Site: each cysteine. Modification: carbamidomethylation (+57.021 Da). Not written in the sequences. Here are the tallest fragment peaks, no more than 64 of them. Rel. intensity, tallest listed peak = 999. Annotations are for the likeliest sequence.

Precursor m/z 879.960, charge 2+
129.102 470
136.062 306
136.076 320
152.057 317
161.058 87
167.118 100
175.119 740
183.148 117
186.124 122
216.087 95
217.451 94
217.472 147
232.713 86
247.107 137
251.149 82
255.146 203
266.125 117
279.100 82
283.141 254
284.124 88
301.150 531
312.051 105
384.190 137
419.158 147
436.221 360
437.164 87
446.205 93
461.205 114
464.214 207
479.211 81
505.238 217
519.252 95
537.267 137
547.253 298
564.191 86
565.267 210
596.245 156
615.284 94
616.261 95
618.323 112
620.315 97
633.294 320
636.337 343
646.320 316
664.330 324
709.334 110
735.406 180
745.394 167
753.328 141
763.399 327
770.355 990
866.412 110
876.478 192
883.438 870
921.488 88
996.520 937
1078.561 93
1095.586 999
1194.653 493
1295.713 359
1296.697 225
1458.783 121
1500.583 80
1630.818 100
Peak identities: 175.119 is y1+ +R | 505.238 is y4+ +TND | 633.294 is y5+ +Q | 770.355 is y6+ +H | 883.438 is y7+ +I | 996.520 is y8+ +I | 1095.586 is y9+ +V | 1194.653 is y10+ +V | 1295.713 is y11+ +T | 1458.783 is y12+ +Y | 1630.818 is y14+ +GD | 186.124 is b2+ +KG | 301.150 is b3+ +D | 464.214 is b4+ +Y | 565.267 is b5+ +T | 664.330 is b6+ +V | 763.399 is b7+ +V | 876.478 is b8+ +I | 615.284 is y5-H2O+ | 753.328 is y6-NH3+ | 866.412 is y7-NH3+ | 1078.561 is y9-NH3+ | 283.141 is b3-H2O+ | 284.124 is b3-NH3+ | 446.205 is b4-H2O+ | 547.253 is b5-H2O+ | 646.320 is b6-H2O+ | 745.394 is b7-H2O+ | 436.221 is a4+ | 537.267 is a5+ | 636.337 is a6+ | 735.406 is a7+ | 251.149 is int IH | 266.125 is int HQ | 279.100 is int DY | 437.164 is int GDYT | 479.211 is int DYTV | 136.076 is immonium Y
Call: KGDYTVVIIHQTNDR, almost certain
Modified residues: none | Formula: C76H123N23O25 | Monoisotopic mass: 1757.9060 Da | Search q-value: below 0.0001 | Source protein: Conjugal transfer protein (pilX9, B1VJ54) | Protein positions: 254-268 | Neutral mass: 1757.905 Da | Order not fixed by the main ion series: T12-D14

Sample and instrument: Species listed for the study: Candida albicans and Proteus mirabilis HI4320. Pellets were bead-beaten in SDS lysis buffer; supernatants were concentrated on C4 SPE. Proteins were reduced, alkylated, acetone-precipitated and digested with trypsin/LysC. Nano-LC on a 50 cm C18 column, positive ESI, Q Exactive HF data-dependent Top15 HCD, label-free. Experimental condition: strain: HI4320; medium: KBM cell culture medium; treatment: none (unconditioned medium); time: 5 h. enzyme=trypsin. Instrument of acquisition: Q Exactive HF.